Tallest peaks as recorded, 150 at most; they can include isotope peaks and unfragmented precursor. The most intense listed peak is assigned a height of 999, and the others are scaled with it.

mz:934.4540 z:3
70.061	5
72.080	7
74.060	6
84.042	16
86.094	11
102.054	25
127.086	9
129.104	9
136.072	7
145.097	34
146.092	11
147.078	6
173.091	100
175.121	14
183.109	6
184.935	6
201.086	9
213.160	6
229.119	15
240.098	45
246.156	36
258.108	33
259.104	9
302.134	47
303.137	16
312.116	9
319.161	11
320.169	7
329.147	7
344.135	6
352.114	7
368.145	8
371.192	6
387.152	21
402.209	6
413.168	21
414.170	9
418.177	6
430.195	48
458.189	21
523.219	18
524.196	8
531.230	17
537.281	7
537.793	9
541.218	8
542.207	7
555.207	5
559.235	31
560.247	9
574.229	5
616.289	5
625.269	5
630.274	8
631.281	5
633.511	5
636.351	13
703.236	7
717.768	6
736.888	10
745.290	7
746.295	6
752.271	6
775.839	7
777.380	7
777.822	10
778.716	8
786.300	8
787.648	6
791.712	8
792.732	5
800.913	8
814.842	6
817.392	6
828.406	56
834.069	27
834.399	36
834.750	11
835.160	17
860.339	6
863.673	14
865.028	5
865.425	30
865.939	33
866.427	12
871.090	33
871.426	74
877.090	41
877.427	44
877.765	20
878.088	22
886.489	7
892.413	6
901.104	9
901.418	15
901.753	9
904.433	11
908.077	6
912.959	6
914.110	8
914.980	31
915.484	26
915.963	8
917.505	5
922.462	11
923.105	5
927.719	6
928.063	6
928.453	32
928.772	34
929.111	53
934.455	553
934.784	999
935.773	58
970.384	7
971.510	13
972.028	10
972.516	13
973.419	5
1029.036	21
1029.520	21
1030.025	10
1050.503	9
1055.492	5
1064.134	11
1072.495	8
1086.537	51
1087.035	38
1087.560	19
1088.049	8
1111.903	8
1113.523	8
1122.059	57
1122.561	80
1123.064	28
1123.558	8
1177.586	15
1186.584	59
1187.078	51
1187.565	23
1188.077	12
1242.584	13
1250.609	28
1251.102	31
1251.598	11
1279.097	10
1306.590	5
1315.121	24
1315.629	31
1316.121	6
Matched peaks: 175.121 = y1 +R | 246.156 = y2 +A | 636.351 = y11 2+ | 800.913 = y14 2+ +EAE | 865.425 = y15 2+ +E | 914.980 = y16 2+ +V | 971.510 = y17 2+ +I | 1029.036 = y18 2+ +D | 1086.537 = y19 2+ +D | 1122.059 = y20 2+ +A | 1186.584 = y21 2+ +E | 1250.609 = y22 2+ +Q | 1315.121 = y23 2+ +E | 877.090 = y23 3+ | 173.091 = b2 +TA | 302.134 = b3 +E | 430.195 = b4 +Q | 559.235 = b5 +E | 630.274 = b6 +A | 745.290 = b7 +D | 860.339 = b8 +D | 973.419 = b9 +I | 1072.495 = b10 +V | 1177.586 = y21-H2O 2+ | 413.168 = b4-NH3 | 541.218 = b5-H2O | 542.207 = b5-NH3 | 74.060 = a1 | 145.097 = a2 | 928.453 = prec-H2O 3+ | 928.772 = prec-NH3 3+ | 934.455 = prec 3+ | 201.086 = internal-AE | 213.160 = internal-IV | 229.119 = internal-DI | 240.098 = internal-EQ-H2O | 258.108 = internal-EQ | 329.147 = internal-AEQ | 371.192 = internal-VAEA | 387.152 = internal-EQE | 458.189 = internal-AEQE | 72.080 = imm. V | 86.094 = imm. L/I | 102.054 = imm. E | 303.137 = b3 iso1 | 414.170 = b4-NH3 iso1 | 631.281 = b6 iso1 | 746.295 = b7 iso1 | 877.427 = y23 3+ iso1 | 877.765 = y23 3+ iso2 | 915.484 = y16 2+ iso1 | 929.111 = prec-NH3 3+ iso1 | 934.784 = prec 3+ iso1 | 1087.035 = y19 2+ iso1 | 1122.561 = y20 2+ iso1 | 1123.064 = y20 2+ iso2 | 1123.558 = y20 2+ iso3 | 1187.078 = y21 2+ iso1 | 1251.102 = y22 2+ iso1 | 1251.598 = y22 2+ iso2 | 1315.629 = y23 2+ iso1 | 1316.121 = y23 2+ iso2
Leading candidate: TAEQEADDIVEEAEAKREELVAEAR (very high, 99%)
Modifications: none; Elemental formula: C115H189N33O48; Calculated mass: 2800.3363 Da; Mass error: +1.4 ppm; Protein: ATP synthase subunit H (atpH, I3R1C5); Protein positions: 12-36; Species: Haloferax mediterranei; Observed mass: 2800.340 Da; Order taken from the database: T1-A2, E12-E14, A15-E23

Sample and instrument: In terms of species, the sample is from Haloferax mediterranei ATCC 33500. Membrane pellet solubilised with Triton X-100, enriched by DEAE-Sepharose then Q-Sepharose; TCA precipitation, reduction, alkylation, trypsin in-solution digestion, C18 desalting; Agilent 1290 LC with AdvanceBio peptide mapping column, 6550 QTOF, positive ESI, Auto MS/MS top 20. For digestion, trypsin was used. The experiment used CID for fragmentation.